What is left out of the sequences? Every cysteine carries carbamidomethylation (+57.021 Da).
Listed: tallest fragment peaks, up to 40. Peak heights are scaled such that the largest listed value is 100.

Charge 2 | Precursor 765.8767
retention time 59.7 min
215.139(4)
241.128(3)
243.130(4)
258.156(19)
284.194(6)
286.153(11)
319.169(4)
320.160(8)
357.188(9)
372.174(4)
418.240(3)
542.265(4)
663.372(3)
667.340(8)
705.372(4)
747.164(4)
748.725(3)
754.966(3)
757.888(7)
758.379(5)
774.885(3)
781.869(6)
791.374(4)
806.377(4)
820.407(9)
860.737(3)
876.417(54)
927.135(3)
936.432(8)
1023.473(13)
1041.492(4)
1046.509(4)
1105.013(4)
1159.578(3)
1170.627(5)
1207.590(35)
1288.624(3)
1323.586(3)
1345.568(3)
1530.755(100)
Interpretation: IEEIDEEIDNLAK (90%)
Elemental formula: C65H107N15O27
Error: -4.7 ppm
Explained intensity: 32%
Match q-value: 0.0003
Protein match: Chromosome partition protein Smc (smc, A0A1N5U6E7)
Position in protein: 335-347
Protein's organism: Cuniculiplasma divulgatum
Explained peaks: 1046.51 is y9, 1159.58 is y10, 1288.62 is y11, 243.13 is b2, 372.17 is b3, 215.14 is a2, 1530.76 is p

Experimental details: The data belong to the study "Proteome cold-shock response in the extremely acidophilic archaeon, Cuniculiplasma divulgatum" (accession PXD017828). Organism: Cuniculiplasma divulgatum. Sample conditions: strain: S5 (JCM 30642T); material: cells; medium: modified DSMZ medium 88. Proteins were cut into peptides with trypsin.